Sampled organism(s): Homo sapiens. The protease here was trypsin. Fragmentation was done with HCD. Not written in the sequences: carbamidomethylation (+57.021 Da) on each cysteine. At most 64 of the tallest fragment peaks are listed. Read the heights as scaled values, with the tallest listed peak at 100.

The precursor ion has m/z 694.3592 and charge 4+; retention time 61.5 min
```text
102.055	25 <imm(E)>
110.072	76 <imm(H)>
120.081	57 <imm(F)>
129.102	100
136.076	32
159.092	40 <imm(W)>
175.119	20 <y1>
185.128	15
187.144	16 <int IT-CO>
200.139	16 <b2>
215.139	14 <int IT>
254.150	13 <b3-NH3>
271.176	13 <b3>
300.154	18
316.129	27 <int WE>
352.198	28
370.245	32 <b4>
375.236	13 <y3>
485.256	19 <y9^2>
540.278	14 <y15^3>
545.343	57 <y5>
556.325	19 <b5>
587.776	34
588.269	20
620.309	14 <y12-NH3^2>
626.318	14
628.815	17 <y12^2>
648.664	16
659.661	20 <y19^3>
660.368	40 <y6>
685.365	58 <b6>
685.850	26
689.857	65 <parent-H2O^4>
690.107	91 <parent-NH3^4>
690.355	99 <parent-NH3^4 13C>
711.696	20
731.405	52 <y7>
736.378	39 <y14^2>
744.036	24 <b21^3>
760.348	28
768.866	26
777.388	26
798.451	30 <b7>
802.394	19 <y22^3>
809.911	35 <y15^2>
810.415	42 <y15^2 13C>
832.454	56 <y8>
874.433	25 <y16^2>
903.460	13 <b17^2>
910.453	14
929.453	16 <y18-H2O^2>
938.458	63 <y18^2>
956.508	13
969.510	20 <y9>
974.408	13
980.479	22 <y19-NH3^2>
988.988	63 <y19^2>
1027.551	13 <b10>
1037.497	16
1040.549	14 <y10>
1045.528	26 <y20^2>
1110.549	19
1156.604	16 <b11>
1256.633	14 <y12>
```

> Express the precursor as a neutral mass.
First m/z − 1.00728, then × 4: 2773.408 Da.

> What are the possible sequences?
KAAVWEITGAEFSKSEAHTADGISIR
Certainty: 0.99
Competing matches: -

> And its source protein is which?
DNA ligase 3 (LIG3, P49916), residues 778 to 803.